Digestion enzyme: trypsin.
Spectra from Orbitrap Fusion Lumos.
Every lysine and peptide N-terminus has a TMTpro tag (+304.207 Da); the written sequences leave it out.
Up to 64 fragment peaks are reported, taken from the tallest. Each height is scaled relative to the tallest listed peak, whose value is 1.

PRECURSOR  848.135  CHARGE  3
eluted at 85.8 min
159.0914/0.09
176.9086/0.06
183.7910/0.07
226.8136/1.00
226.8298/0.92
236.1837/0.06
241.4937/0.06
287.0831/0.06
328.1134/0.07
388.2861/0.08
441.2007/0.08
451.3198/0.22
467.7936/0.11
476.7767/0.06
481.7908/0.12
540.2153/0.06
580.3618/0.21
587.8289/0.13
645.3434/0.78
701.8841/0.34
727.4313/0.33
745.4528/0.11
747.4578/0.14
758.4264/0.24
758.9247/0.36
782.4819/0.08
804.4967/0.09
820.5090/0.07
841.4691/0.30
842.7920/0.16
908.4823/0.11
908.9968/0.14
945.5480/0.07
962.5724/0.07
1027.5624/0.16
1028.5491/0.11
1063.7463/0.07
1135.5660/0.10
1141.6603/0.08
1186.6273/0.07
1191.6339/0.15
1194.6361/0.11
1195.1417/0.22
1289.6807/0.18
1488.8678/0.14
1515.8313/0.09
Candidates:
1. GRAPLYPDDILWNFEK [0.99]
Mods: only the fixed ones
Theoretical neutral mass: 2541.3877 Da
Measured neutral mass: 2541.383 Da
Order not shown by the fragments: G1-Y6, P7-D8
Interpreted peaks: 451.3198 y1, 580.3618 y2, 727.4313 y3, 841.4691 y4, 962.5724 b6, 481.7908 b6^2, 587.8289 b8^2, 1289.6807 b9, 645.3434 b9^2, 701.8841 b10^2, 758.4264 b11^2, 908.4823 b13^2, 782.4819 b5-NH3, 945.5480 b6-NH3, 328.1134 int PDD, 441.2007 int PDDI, 159.0914 immonium W, 758.9247 b11^2+i